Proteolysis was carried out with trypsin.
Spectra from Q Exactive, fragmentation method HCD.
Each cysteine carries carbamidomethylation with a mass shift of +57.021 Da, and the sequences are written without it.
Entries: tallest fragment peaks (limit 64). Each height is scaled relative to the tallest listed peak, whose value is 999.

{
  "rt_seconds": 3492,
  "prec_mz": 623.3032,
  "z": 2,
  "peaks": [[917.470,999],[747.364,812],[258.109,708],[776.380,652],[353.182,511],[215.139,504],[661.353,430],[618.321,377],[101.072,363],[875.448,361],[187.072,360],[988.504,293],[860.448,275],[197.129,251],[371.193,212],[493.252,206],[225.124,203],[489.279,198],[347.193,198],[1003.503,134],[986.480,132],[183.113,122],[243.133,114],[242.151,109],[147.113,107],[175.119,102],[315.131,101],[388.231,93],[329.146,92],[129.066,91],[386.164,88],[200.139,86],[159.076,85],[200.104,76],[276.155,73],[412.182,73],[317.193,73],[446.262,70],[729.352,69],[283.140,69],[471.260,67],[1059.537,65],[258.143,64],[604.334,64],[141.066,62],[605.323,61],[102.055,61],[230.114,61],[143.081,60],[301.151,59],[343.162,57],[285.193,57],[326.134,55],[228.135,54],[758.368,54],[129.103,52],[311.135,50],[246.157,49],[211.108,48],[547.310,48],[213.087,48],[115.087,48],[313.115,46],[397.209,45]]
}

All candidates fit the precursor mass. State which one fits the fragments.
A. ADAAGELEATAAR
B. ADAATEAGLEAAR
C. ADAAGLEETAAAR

Select C (ADAAGLEETAAAR). Matches among the b and y ions: 13 for A, 9 for B and 15 for C.

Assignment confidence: fairly high
Assignments: {"175.119": "y1 +R", "246.157": "y2 +A", "317.193": "y3 +A", "388.231": "y4 +A", "489.279": "y5 +T", "618.321": "y6 +E", "747.364": "y7 +E", "860.448": "y8 +L", "917.470": "y9 +G", "988.504": "y10 +A", "1059.537": "y11 +A", "187.072": "b2 +AD", "258.109": "b3 +A", "329.146": "b4 +A", "386.164": "b5 +G", "301.151": "y6-NH3++", "729.352": "y7-H2O", "311.135": "b4-H2O", "159.076": "a2", "230.114": "a3", "101.072": "internal-AG-CO", "115.087": "internal-AA-CO", "129.066": "internal-AG", "143.081": "internal-AA", "200.104": "internal-AAG", "215.139": "internal-LE-CO", "225.124": "internal-LE-H2O", "242.151": "internal-AGL", "243.133": "internal-LE", "315.131": "internal-DAAG", "371.193": "internal-AGLE", "102.055": "Imm-E"}